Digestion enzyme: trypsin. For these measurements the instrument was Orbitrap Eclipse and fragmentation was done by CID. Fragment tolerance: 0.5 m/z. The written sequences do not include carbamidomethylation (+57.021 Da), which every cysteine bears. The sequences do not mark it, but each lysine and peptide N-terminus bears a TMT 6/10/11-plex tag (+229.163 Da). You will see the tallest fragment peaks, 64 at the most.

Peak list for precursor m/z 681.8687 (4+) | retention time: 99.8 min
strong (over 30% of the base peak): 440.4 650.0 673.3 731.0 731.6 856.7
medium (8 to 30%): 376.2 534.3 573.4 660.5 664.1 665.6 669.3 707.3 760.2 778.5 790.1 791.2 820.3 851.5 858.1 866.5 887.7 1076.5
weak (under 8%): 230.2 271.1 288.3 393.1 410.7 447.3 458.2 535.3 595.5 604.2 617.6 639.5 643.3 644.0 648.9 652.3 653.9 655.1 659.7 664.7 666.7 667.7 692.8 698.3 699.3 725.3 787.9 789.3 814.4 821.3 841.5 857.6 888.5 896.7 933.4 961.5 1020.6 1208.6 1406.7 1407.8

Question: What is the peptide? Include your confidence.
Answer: EFSNLISLGTDRRLDEDSAK
Probability: 0.99

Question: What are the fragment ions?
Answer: 376.2 (y1+); 447.3 (y2+); 534.3 (y3+); 535.3 (y3+ 13C); 650.0 (b15+++); 673.3 (y16+++); 707.3 (b4+); 731.0 (b17+++); 760.2 (b18+++ or y5-H2O+); 778.5 (y5+); 820.3 (b5+); 821.3 (b5+ 13C); 887.7 (y14-H2O++ or y14-NH3++); 896.7 (y14++); 933.4 (b6+); 1020.6 (b7+); 1406.7 (b11+); 1407.8 (b11+ 13C)

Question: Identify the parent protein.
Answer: Liprin-alpha-3 (Ppfia3, P60469), residues 1103 to 1122.

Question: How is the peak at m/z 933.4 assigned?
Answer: That peak, m/z 933.4, is b6+: the first 6 residues (EFSNLI), charge 1+.